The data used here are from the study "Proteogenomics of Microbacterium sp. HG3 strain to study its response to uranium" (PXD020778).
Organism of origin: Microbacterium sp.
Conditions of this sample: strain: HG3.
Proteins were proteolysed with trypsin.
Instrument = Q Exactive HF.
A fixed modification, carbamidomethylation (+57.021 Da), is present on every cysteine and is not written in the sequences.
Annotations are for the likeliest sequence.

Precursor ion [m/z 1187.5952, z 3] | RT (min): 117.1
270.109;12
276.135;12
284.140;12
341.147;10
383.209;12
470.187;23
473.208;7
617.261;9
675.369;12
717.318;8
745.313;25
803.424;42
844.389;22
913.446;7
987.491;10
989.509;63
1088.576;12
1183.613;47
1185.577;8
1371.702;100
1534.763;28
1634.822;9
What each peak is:
270.11  PGD internal
276.14  FQ internal
284.14  PW internal
341.15  PGDA internal
383.21  PWV internal
470.19  PGDAE internal
473.21  PDM[Oxidation]L internal
675.37  y7
803.42  y9
987.49  b9
989.51  y10
1088.58  y11
1183.61  b11
1371.70  y13
1534.76  y14
Interpretation: AAKPDM[Oxidation]LPFPVPGDAEFQVYPWVWGAGGEIATK [90%]
Chemical formula: C168H242N38O46S
Mass error: +4.3 ppm
Share of listed intensity explained: 82%